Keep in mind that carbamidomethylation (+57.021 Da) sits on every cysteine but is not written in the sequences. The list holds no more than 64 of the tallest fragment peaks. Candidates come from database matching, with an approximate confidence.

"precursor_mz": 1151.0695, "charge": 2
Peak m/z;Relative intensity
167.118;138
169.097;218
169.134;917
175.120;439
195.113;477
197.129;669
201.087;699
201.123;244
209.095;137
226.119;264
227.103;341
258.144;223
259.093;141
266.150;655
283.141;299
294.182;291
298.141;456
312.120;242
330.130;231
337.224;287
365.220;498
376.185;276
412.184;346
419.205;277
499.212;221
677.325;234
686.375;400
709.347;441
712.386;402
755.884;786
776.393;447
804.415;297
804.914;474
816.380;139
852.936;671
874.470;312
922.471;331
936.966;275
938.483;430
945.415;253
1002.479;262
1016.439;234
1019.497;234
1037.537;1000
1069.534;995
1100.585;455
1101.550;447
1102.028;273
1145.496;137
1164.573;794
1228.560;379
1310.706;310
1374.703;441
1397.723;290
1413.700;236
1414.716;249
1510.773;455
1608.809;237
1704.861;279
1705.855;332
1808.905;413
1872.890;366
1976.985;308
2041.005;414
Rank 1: VPPAPGQESPIPEPEPM(+15.99)LPM(+15.99)R
Est. probability: 0.90
Monoisotopic mass: 2300.1181 Da; Precursor error: +2.8 ppm; Bond coverage: 9 of 20; From protein: Microtubule associated protein 1A (MAP1A, A0ABI7Z5R3); Protein's organism: Felis catus
Assigned peaks:
* 175.12 = y1
* 419.21 = y3
* 1002.48 = y8
* 1228.56 = y10
* 1101.55 = y20(2+)
* 197.13 = b2
* 294.18 = b3
* 365.22 = b4
* 776.39 = b8
* 712.39 = y6-64
* 938.48 = y8-64
* 1164.57 = y10-64
* 2041.01 = y19-64
* 1069.53 = y20-64(2+)
* 1705.86 = b17-64
* 169.13 = a2
* 337.22 = a4

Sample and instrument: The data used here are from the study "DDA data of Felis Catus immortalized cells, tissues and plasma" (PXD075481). The sample was prepared from Felis catus. Sample conditions: material: brain tissue; health: healthy. Peptides were produced with trypsin as the protease. Peptides were fragmented with HCD and the spectra were recorded on Q Exactive HF.